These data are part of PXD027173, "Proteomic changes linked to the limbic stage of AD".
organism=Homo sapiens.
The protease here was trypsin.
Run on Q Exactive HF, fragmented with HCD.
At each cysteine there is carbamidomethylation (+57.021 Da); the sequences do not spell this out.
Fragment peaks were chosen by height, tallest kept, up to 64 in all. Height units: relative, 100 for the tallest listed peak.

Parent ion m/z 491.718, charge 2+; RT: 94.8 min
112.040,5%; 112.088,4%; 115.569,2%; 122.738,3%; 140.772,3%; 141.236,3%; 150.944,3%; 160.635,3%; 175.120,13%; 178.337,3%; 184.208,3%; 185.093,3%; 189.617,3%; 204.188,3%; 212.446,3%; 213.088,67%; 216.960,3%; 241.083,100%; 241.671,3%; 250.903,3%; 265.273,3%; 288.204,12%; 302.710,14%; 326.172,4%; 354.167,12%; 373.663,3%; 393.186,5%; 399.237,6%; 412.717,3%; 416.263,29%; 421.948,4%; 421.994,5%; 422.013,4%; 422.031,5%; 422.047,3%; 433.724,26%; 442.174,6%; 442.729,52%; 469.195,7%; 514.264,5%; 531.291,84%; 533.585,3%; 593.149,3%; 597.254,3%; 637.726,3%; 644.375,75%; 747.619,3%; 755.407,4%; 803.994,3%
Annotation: 175.120 y1+ +R | 288.204 y2+ +L | 416.263 y3+ +Q | 531.291 y4+ +D | 644.375 y5+ +L | 399.237 y3-NH3+ | 514.264 y4-NH3+ | 755.407 y6-H2O+ | 241.083 b2-H3PO4+ | 354.167 b3-H3PO4+ | 469.195 b4-H3PO4+ | 597.254 b5-H3PO4+ | 442.729 precursor-H3PO4++ | 112.088 R-NH3 immonium
Candidate: [Acetyl]-S[Phospho]ELDQLR
Conf.: very high
Close rivals: none found
Mods: acetylation on the N-terminus and phosphorylation on S1
Theoretical neutral mass: 981.4168 Da
Backbone bonds with an ion: 5 of 6
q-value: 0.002
Species: Homo sapiens